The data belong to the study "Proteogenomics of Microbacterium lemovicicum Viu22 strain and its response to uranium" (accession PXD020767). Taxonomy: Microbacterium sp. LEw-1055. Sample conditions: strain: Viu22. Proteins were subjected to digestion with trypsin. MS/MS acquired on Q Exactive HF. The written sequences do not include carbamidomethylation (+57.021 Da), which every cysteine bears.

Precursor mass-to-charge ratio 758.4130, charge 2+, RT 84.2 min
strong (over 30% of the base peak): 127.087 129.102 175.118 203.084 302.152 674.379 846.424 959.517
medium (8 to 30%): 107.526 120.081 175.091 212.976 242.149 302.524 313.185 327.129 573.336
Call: AMVAALLGDTPSTLR
Certainty: near certain
Precursor error: -0.8 ppm | Intensity explained: 70% | Bonds covered: 7 of 14 | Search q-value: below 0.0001 | Precursor neutral mass: 1514.811 Da | Order taken from the database: A1-M2, A4-L6, G8-D9, P11-L14
Peaks accounted for: y1 (175.118); y5 (573.336); y6 (674.379); y8 (846.424); y9 (959.517); b2 (203.084); b3 (302.152); a2 (175.091); int. VAA (242.149)